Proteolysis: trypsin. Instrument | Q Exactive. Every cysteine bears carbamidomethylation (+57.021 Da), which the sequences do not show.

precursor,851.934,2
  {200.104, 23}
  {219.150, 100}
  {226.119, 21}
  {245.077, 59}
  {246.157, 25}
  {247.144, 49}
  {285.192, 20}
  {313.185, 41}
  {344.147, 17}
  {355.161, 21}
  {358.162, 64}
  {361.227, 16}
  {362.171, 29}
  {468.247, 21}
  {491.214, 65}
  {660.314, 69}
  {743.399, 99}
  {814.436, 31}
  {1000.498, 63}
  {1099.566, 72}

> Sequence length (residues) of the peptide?
15 residues long.

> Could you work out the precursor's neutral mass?
Neutral mass = 2 × (m/z − 1.00728) = 1701.853 Da.

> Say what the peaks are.
y(6)	743.399
y(7)	814.436
y(9)	1000.498
y(10)	1099.566
b(2)	247.144
b(3)	362.171
b(4)	491.214
a(2)	219.150
internal PQ	226.119
internal DE	245.077
internal VDE	344.147
internal PQE	355.161
internal DEI	358.162
internal PQEL	468.247

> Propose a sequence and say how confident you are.
FVDEIVDAAPQELEK
Estimated confidence: almost certain, 99%

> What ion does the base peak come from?
At m/z 219.150: a(2), corresponding to the first 2 residues (FV), charge 1+, minus CO.

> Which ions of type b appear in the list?
b2, b3 and b4.

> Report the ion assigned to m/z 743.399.
The signal at m/z 743.399 corresponds to y(6), namely the last 6 residues (PQELEK), charge 1+.

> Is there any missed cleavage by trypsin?
None.